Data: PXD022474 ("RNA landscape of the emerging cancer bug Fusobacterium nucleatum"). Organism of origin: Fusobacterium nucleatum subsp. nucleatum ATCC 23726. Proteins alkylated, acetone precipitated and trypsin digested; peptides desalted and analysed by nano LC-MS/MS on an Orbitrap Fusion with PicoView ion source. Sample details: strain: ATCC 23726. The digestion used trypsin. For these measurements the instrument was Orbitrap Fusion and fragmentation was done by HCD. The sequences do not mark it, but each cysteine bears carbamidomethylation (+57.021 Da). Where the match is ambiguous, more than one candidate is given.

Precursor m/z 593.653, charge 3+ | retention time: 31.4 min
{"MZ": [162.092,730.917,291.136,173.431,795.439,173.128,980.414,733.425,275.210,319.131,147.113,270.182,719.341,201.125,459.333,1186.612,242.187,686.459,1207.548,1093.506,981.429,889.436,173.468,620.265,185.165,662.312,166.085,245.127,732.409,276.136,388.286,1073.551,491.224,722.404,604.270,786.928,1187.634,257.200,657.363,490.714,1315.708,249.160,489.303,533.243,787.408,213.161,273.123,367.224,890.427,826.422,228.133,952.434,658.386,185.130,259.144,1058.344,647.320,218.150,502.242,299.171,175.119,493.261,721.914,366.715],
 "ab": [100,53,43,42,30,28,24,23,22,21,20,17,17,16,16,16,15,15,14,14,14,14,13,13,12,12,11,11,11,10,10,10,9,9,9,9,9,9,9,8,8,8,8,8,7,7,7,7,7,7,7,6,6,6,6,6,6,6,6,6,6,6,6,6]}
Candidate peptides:
* (ac)-FEFNRDELNLALKK | 80%
Peaks accounted for:
147.113,y1
162.092,a1
185.130,int(LA)
228.133,int(LN)
242.187,int(LK)
257.200,y2-H2O
275.210,y2
291.136,a2
299.171,int(NLA)
319.131,b2
388.286,y3
459.333,y4
490.714,b7^2
604.270,b9^2
686.459,y6
721.914,y12-H2O^2
722.404,y12-NH3^2
730.917,y12^2
786.928,y13-NH3^2
795.439,y13^2
980.414,b7
1093.506,b8
1207.548,b9